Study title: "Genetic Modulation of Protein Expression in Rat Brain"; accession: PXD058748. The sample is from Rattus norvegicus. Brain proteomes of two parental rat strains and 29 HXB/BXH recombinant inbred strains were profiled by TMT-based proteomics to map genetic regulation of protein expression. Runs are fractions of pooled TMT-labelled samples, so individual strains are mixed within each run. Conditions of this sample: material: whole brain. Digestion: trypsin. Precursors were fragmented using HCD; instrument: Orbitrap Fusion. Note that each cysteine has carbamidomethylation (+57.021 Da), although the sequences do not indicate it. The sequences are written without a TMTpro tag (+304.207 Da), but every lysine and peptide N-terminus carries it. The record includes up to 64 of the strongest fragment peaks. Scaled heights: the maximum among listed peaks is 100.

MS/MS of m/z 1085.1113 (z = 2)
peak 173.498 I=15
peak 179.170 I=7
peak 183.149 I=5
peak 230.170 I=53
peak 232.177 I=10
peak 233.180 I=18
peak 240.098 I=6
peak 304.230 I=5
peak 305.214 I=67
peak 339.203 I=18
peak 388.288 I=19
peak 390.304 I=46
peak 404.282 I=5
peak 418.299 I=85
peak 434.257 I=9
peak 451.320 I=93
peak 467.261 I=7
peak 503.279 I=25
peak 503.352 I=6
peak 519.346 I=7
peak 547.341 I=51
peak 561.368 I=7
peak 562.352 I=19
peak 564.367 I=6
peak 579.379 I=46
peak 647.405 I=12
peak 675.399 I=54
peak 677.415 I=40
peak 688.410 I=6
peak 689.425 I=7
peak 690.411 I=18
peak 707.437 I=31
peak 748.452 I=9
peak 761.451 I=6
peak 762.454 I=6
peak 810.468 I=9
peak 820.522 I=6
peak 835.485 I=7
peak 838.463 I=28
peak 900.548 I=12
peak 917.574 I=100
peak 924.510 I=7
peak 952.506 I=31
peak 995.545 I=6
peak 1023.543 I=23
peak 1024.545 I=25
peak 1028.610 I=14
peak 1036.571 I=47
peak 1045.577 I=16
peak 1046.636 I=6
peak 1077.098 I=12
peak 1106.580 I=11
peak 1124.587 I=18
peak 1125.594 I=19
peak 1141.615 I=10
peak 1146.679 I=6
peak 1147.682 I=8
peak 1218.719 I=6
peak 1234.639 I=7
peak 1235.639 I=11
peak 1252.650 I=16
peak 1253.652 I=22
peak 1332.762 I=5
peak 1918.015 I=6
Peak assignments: {"451.320": "y1 +K", "579.379": "y2 +Q", "707.437": "y3 +Q", "820.522": "y4 +L", "917.574": "y5 +P", "1146.679": "y7 +TQ", "418.299": "b1 +I", "547.341": "b2 +E", "675.399": "b3 +Q", "838.463": "b4 +Y", "952.506": "b5 +N", "1023.543": "b6 +A", "1124.587": "b7 +T", "1252.650": "b8 +Q", "561.368": "y2-H2O", "562.352": "y2-NH3", "689.425": "y3-H2O", "690.411": "y3-NH3", "900.548": "y5-NH3", "1028.610": "y6-NH3", "1106.580": "b7-H2O", "1234.639": "b8-H2O", "390.304": "a1", "519.346": "a2", "647.405": "a3", "810.468": "a4", "924.510": "a5", "995.545": "a6", "339.203": "QPL internal", "467.261": "QPLQ internal", "305.214": "whole tag", "1024.545": "b6 M+1", "1125.594": "b7 M+1", "1147.682": "y7 M+1", "1253.652": "b8 M+1"}
Proposed peptide: IEQYNATQPLQQK - firm, 99%
Molecular formula: C84[13C]14H159N21[15N]4O29
Calculated monoisotopic mass: 2168.2087 Da
Share of listed intensity explained: 71%
Bond coverage: 12 of 12
Measured neutral mass: 2168.208 Da
Order taken from the database: none